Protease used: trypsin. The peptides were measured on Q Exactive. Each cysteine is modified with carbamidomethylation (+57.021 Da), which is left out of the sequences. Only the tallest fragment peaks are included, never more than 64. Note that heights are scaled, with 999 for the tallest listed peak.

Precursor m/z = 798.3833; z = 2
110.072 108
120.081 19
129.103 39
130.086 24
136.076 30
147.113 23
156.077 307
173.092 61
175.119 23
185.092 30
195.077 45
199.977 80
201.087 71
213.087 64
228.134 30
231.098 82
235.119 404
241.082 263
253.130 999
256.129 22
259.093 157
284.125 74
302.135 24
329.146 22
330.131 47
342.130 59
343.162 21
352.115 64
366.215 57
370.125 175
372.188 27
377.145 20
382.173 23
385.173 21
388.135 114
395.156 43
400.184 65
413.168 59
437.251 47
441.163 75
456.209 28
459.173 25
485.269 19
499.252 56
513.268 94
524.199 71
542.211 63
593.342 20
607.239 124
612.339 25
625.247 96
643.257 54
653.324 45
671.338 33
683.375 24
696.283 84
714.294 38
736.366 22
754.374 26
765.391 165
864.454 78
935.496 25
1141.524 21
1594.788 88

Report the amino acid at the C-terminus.
The residue is histidine (H).

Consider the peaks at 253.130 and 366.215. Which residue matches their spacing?
The gap equals 113.085 and corresponds to leucine or isoleucine (L/I), which has a residue mass of 113.084.

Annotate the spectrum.
156.077 y1 +H; 253.130 y2 +P; 366.215 y3 +I; 437.251 y4 +A; 593.342 y6 +GV; 765.391 y8 +GD; 864.454 y9 +V; 935.496 y10 +A; 259.093 b2 +EE; 388.135 b3 +E; 459.173 b4 +A; 235.119 y2-H2O; 241.082 b2-H2O; 370.125 b3-H2O; 441.163 b4-H2O; 542.211 b5-H2O; 643.257 b6-H2O; 714.294 b7-H2O; 231.098 a2; 173.092 internal AT; 201.087 internal EA; 228.134 internal AVG; 284.125 internal EAT-H2O; 302.135 internal EAT; 329.146 internal VGDG; 330.131 internal EEA; 343.162 internal AVGD; 110.072 immonium H

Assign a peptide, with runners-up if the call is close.
* EEEATTAVGDGVAIPH | firm, 99%

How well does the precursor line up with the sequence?
Since the calculated m/z is 798.3810, the error works out to +2.9 ppm.

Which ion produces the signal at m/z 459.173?
m/z 459.173 is due to b4, that is, the first 4 residues (EEEA), charge 1+.

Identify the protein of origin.
PTS fructose transporter subunit IIC (fruA, A0A0B7GV04, Treponema phagedenis), residues 52 to 67.

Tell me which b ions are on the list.
b2, b3 and b4.